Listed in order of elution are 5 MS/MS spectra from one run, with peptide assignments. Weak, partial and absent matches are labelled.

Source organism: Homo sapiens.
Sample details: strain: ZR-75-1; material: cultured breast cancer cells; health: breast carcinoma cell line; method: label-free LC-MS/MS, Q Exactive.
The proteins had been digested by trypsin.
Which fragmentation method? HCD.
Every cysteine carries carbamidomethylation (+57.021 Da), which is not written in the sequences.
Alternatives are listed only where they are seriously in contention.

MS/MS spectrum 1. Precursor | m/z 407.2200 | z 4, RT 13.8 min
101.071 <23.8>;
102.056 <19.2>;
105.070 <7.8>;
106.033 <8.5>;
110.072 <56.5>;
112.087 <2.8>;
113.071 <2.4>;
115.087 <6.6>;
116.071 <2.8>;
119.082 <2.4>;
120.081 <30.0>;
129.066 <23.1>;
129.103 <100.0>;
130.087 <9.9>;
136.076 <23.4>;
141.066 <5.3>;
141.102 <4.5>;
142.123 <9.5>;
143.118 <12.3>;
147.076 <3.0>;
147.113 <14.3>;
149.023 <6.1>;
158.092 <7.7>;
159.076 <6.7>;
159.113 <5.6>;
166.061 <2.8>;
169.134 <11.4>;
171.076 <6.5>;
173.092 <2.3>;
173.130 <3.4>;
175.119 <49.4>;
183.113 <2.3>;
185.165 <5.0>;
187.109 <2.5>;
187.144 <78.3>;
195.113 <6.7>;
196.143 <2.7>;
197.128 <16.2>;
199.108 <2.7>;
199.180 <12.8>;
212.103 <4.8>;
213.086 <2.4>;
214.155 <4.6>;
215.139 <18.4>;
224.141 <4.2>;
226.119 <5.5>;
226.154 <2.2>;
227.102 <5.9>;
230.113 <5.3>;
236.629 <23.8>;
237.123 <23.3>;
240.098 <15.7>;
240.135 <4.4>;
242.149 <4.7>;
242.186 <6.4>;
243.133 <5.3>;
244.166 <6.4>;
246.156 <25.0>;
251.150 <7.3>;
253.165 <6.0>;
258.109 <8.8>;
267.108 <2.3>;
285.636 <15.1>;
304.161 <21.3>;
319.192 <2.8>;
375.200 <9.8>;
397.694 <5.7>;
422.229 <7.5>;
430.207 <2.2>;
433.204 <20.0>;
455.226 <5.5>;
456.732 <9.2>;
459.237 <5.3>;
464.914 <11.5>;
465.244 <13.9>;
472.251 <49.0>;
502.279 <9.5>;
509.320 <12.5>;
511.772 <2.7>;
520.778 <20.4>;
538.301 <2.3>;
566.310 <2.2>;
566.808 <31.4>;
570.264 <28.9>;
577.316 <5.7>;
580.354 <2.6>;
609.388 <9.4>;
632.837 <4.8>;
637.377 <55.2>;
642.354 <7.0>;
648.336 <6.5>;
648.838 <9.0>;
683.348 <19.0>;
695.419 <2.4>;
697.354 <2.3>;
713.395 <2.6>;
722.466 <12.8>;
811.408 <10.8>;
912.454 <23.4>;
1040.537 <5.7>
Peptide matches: {"TIEQIKTQLHEER isolated at M+1": "moderate, 65%", "TIEQ[+0.9840]IKTQLHEER": "very weak, 25%"}
Deamidation and a 13C precursor both add about 1 Da.
Ion assignments (first sequence): 175.12 y1; 304.16 y2; 433.20 y3; 570.26 y4; 285.64 y4^2+; 683.35 y5; 811.41 y6; 912.45 y7; 456.73 y7^2+; 520.78 y8^2+; 577.32 y9^2+; 215.14 b2; 158.09 y1-NH3; 397.69 y6-NH3^2+; 511.77 y8-H2O^2+; 632.84 y10-NH3^2+; 697.35 y11-NH3^2+; 197.13 b2-H2O; 187.14 a2; 101.07 Imm-Q; 102.06 Imm-E; 110.07 Imm-H; 112.09 Imm-R-NH3

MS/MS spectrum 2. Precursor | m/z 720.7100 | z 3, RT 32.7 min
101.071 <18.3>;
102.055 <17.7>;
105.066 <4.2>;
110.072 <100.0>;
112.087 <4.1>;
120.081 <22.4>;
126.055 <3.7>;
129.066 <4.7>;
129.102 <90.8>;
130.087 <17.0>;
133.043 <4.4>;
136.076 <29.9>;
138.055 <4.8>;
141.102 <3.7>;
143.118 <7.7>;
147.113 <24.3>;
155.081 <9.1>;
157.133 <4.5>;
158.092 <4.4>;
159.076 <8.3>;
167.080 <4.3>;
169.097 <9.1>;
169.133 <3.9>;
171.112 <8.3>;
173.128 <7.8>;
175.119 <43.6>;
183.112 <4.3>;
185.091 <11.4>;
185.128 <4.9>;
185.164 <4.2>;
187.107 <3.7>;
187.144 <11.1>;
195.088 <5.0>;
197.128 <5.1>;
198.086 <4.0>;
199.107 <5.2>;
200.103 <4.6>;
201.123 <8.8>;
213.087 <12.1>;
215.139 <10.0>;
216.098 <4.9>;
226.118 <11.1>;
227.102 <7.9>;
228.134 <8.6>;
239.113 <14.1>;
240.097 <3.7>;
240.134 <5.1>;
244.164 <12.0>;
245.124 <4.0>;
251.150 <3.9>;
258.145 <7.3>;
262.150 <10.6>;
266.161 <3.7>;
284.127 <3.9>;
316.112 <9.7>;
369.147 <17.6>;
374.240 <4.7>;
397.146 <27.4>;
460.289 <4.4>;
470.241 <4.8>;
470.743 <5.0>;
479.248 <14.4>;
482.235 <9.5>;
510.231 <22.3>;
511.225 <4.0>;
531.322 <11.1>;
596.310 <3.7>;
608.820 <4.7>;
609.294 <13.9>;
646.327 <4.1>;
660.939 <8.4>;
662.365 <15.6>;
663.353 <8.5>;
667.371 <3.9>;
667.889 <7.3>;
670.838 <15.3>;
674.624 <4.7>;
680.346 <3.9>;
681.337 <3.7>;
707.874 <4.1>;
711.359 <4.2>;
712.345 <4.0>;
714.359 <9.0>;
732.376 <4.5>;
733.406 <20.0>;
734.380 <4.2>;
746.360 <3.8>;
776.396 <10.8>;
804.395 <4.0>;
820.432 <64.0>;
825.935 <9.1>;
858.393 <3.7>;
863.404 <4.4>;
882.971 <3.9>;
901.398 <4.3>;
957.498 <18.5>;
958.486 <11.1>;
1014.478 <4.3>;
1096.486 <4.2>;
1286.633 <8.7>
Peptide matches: {"DSGHLVHKDTLHSAMAVVSR": "strong, 90%"}
Modified residues: none
Intensity explained: 49%
Bonds covered: 13 of 19
Ion assignments: 175.12 y1; 262.15 y2; 460.29 y4; 531.32 y5; 662.37 y6; 733.41 y7; 820.43 y8; 957.50 y9; 479.25 y9^2+; 1286.63 y12; 707.87 y13^2+; 776.40 y14^2+; 825.94 y15^2+; 397.15 b4; 510.23 b5; 609.29 b6; 746.36 b7; 670.84 b12^2+; 714.36 b13^2+; 158.09 y1-NH3; 245.12 y2-NH3; 470.24 y9-H2O^2+; 470.74 y9-NH3^2+; 482.24 a5; 143.12 int. AV-CO; 159.08 int. SA; 169.10 int. VS-H2O; 171.11 int. AV; 187.11 int. VS; 187.14 int. TL-CO; 195.09 int. GH; 197.13 int. TL-H2O; 215.14 int. TL; 251.15 int. HL; 266.16 int. HK; 110.07 Imm-H; 112.09 Imm-R-NH3

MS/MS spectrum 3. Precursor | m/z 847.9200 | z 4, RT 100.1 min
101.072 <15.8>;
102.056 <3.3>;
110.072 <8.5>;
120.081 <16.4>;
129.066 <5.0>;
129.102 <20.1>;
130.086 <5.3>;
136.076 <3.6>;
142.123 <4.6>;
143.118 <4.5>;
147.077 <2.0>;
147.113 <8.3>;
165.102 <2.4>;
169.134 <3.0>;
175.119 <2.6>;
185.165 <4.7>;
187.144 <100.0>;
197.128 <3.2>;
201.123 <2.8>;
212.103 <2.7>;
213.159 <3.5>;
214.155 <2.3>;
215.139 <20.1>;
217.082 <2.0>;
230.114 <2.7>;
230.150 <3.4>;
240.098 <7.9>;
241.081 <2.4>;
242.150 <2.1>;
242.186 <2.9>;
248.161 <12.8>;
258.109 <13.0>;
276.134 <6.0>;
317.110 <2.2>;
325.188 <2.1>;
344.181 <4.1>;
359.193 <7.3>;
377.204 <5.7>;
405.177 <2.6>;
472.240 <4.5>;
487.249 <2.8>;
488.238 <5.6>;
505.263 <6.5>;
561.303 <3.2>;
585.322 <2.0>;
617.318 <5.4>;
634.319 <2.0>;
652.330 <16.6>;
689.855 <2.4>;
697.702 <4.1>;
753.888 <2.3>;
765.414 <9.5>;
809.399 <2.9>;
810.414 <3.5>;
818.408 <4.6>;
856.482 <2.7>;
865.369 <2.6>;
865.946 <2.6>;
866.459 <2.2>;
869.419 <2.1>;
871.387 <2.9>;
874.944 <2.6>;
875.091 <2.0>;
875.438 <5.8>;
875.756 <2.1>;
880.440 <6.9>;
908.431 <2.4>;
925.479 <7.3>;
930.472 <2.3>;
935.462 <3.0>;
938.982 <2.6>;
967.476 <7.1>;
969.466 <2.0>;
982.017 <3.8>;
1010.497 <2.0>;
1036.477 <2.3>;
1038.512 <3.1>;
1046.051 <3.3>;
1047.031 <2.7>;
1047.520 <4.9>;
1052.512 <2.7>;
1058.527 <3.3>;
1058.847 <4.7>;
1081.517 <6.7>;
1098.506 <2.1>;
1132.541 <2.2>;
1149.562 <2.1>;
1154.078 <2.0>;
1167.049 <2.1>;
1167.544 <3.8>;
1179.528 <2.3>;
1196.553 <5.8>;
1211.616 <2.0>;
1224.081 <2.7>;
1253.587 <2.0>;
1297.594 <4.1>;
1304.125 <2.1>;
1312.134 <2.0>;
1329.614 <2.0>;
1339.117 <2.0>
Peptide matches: {"TIEQIKTQLHEERQDIQTDNSDIFQETK isolated at M+1": "strong, 90%"}
Modified residues: none
Intensity explained: 76%
Bonds covered: 20 of 27
Ion assignments: 147.11 y1; 248.16 y2; 377.20 y3; 505.26 y4; 652.33 y5; 765.41 y6; 880.44 y7; 967.48 y8; 1081.52 y9; 1196.55 y10; 1297.59 y11; 969.47 y16^2+; 1098.51 y18^2+; 1167.05 y19^2+; 1058.53 y26^3+; 215.14 b2; 344.18 b3; 472.24 b4; 585.32 b5; 925.48 b15^2+; 617.32 b15^3+; 982.02 b16^2+; 1046.05 b17^2+; 697.70 b17^3+; 1154.08 b19^2+; 1312.13 b22^2+; 875.09 b22^3+; 1047.52 b26^3+; 129.10 y1-H2O; 130.09 y1-NH3; 230.15 y2-H2O; 359.19 y3-H2O; 487.25 y4-H2O; 488.24 y4-NH3; 634.32 y5-H2O; 1179.53 y10-NH3; 1329.61 y22-NH3^2+; 197.13 b2-H2O; 187.14 a2; 212.10 int. TQ-H2O; 214.16 int. QI-CO; 217.08 int. TD; 230.11 int. TQ; 240.10 int. EQ-H2O; 242.15 int. QI; 242.19 int. IK; 258.11 int. EQ; 276.13 int. FQ; 317.11 int. DNS; 405.18 int. FQE; 101.07 Imm-Q; 102.06 Imm-E; 110.07 Imm-H; 120.08 Imm-F; 1167.54 y19^2+ isotope

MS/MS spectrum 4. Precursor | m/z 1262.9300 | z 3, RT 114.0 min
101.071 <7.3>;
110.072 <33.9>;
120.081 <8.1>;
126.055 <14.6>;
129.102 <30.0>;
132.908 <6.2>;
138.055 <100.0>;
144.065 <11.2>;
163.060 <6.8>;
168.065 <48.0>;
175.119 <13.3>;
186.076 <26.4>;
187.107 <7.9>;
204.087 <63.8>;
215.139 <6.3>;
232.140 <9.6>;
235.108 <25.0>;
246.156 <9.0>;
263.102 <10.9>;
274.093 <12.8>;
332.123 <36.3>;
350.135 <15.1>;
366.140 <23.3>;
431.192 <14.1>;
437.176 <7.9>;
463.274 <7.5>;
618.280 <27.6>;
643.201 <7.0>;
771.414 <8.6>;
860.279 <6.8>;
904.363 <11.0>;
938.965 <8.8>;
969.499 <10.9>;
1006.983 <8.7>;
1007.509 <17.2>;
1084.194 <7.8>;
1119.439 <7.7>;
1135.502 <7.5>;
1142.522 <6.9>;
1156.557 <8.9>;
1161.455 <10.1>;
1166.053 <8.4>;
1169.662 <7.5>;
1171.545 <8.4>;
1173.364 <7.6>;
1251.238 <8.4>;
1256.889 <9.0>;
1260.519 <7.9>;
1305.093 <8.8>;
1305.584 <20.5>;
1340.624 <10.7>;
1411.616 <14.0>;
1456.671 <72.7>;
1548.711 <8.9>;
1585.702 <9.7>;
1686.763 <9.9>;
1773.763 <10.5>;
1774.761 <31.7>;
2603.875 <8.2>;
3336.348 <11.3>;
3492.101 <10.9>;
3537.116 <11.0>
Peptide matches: {"DFSVQIKFPDREENAVHSTEPVVQENGDEAGEGR isolated at M+1": "moderate, 75%", "DFSVQIKFPDREEN[+0.9840]AVHSTEPVVQENGDEAGEGR": "very weak, 10%"}
Ion assignments (first sequence): 175.12 y1; 232.14 y2; 618.28 y6; 904.36 y9; 1161.46 y11; 1456.67 y14; 1585.70 y15; 1686.76 y16; 1773.76 y17; 1305.09 y24^2+; 1548.71 y28^2+; 263.10 b2; 350.14 b3; 1006.98 b17^2+; 332.12 b3-H2O; 431.19 b4-H2O; 1156.56 b20-H2O^2+; 235.11 a2; 101.07 Imm-Q; 110.07 Imm-H; 120.08 Imm-F; 1305.58 y24^2+ isotope; 1774.76 y17 isotope

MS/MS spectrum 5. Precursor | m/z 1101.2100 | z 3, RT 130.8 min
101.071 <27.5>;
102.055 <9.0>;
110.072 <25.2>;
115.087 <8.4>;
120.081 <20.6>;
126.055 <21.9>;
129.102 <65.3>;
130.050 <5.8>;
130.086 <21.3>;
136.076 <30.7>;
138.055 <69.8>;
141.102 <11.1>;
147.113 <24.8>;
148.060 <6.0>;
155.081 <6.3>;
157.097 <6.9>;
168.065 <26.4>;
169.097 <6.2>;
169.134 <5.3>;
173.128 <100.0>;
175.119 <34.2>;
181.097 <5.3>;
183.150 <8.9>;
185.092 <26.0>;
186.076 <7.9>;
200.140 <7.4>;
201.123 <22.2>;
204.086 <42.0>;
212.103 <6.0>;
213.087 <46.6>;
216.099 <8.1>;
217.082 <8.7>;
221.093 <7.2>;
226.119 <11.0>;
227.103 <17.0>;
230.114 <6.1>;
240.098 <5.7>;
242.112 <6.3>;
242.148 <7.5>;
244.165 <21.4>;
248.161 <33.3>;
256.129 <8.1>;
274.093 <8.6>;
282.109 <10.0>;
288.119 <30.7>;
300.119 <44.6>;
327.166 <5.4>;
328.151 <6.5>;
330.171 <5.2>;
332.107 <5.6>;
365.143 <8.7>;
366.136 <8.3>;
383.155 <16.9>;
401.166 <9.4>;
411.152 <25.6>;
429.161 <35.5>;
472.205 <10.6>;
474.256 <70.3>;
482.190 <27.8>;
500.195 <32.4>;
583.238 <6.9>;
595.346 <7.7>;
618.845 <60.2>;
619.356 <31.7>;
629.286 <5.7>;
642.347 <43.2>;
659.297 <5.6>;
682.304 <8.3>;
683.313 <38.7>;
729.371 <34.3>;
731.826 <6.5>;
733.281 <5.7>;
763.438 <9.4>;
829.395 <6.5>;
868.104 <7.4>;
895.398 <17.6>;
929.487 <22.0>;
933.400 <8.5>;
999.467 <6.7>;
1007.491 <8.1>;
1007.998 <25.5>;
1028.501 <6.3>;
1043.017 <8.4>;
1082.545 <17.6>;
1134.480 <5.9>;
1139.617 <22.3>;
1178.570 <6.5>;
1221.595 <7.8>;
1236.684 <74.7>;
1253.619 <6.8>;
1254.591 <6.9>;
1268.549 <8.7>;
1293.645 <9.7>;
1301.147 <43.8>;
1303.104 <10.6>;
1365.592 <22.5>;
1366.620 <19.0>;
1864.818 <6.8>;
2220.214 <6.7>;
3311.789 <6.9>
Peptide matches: {"TVPDSEAPPGWDRADSGPTQPPLSLSPAPETK isolated at M+1": "strong, 90%"}
Modified residues: none
Intensity explained: 50%
Bonds covered: 11 of 31
Ion assignments: 147.11 y1; 248.16 y2; 474.26 y4; 642.35 y6; 729.37 y7; 929.49 y9; 1139.62 y11; 1236.68 y12; 618.85 y12^2+; 1082.55 y21^2+; 1301.15 y25^2+; 201.12 b2; 129.10 y1-H2O; 130.09 y1-NH3; 682.30 b7-H2O; 731.83 b14-NH3^2+; 173.13 a2; 242.11 int. SGP; 256.13 int. GPT; 282.11 int. PDS-H2O; 288.12 int. SEA; 300.12 int. PDS; 327.17 int. PTQ; 328.15 int. PET; 332.11 int. DSE; 429.16 int. PDSE; 500.20 int. PDSEA; 595.35 int. PPLSLS; 101.07 Imm-Q; 102.06 Imm-E; 683.31 b7-H2O isotope